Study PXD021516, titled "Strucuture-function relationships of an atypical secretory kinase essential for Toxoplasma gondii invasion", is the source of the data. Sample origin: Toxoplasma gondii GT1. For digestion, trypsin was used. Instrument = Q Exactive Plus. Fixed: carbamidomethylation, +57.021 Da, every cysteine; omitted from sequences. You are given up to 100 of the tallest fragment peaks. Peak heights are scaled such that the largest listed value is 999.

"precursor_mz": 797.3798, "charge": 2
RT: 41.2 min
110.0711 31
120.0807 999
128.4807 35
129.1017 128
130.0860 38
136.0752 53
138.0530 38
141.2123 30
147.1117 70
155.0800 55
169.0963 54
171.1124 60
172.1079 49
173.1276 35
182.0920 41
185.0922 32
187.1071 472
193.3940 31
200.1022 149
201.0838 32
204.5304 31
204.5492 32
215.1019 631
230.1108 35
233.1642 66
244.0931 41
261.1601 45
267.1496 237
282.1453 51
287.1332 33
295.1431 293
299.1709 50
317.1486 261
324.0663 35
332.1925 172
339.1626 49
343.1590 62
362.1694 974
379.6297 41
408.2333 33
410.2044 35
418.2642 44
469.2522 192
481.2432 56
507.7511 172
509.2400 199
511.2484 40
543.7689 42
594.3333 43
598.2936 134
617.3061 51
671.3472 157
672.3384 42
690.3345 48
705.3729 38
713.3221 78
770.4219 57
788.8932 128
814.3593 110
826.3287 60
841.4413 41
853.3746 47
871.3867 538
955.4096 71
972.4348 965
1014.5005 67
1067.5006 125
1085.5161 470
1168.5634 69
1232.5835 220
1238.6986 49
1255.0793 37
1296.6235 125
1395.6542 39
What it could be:
#1 DVFFLTGTDEHGQK | secure
Chemical formula: C71H104N18O24 | Mass error: -1.3 ppm | Explained intensity: 73% | Cleavages seen: 11 of 13 | Protein: methionine--tRNA ligase (TGGT1_289300, S7VYI1) | Position in protein: 315-328 | Protein's organism: Toxoplasma gondii | Measured neutral mass: 1592.745 Da | Residues whose order the peaks leave open: D1-V2, G12-Q13
Assigned peaks:
Imm-H: 110.07
Imm-F: 120.08
y1-H2O: 129.10
y1-NH3: 130.09
y1: 147.11
a2: 187.11
b2: 215.10
internal FL-CO: 233.16
internal FL: 261.16
internal FF-CO: 267.15
internal FF: 295.14
y3: 332.19
b3: 362.17
y4: 469.25
a4: 481.24
b4: 509.24
y5: 598.29
y12^2+: 690.33
y6: 713.32
y7: 814.36
y8-H2O: 853.37
y8: 871.39
y9-NH3: 955.41
y9: 972.43
y10-H2O: 1067.50
y10: 1085.52
y11: 1232.58